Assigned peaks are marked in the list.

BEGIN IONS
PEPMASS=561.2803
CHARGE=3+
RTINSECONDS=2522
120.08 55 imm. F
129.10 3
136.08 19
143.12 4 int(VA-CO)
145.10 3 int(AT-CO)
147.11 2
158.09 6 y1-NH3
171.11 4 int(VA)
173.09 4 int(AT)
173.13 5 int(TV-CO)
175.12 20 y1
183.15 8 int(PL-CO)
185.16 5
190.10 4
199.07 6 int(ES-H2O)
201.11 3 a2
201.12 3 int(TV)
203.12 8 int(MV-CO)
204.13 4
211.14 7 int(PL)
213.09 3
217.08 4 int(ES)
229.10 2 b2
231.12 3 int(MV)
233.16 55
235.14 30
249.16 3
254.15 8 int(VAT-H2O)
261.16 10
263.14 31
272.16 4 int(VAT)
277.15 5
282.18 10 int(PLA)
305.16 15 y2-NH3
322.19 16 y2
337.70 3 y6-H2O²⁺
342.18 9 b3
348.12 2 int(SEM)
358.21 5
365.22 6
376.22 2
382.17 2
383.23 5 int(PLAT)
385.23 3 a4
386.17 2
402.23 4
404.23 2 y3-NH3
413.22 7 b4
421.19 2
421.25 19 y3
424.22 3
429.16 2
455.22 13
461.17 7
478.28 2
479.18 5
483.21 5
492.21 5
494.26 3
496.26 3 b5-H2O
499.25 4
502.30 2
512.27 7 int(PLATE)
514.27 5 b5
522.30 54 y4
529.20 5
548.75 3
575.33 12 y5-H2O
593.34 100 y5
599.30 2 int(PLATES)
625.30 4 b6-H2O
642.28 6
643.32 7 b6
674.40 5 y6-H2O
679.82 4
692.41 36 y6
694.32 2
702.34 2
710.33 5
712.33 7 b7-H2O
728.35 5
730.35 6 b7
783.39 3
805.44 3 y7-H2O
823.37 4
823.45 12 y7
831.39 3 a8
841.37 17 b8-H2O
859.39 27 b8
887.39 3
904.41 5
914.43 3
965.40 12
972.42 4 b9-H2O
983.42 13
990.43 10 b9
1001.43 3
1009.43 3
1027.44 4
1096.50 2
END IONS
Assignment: MPLATESEMVATVFR 98%
Precursor error: -1.5 ppm; Explained intensity: 63%; Bond coverage: 13 of 14; Protein match: Beta-lactamase domain protein (Cthe_1485, A3DFI5); Residues: 303-317; Species: Acetivibrio thermocellus; Observed mass: 1680.819 Da; Order not shown by the fragments: M1-P2

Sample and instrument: Digestion was done with trypsin. Fragmentation was carried out by HCD, with Q Exactive as the instrument.